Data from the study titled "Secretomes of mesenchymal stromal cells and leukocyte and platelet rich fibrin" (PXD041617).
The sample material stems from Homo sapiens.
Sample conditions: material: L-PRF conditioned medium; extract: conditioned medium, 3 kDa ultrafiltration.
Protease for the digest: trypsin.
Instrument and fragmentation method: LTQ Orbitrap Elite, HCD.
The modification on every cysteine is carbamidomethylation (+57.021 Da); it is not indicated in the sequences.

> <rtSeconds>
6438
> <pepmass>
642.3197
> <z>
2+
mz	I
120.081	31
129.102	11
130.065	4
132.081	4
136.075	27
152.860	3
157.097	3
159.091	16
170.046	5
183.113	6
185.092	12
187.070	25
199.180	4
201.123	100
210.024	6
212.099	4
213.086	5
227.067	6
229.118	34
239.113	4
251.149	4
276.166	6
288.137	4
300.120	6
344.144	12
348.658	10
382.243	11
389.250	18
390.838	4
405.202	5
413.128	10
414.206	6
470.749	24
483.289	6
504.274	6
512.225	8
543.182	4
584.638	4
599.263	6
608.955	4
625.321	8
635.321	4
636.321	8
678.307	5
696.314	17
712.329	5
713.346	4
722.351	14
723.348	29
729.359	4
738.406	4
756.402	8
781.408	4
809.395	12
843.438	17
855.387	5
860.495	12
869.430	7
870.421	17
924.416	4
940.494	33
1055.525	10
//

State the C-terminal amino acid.
The residue is leucine or isoleucine (L/I).

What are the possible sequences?
DLDPSLCTHLI
Confidence: confident, 99%

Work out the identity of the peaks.
201.123 (a2), 229.118 (b2), 300.120 (internal-DPS), 344.144 (b3), 382.243 (y3), 470.749 (y8++), 483.289 (y4), 512.225 (internal-LCTH), 625.321 (y5-H2O), 696.314 (internal-PSLCTH), 738.406 (y6-H2O), 756.402 (y6), 843.438 (y7), 940.494 (y8), 1055.525 (y9)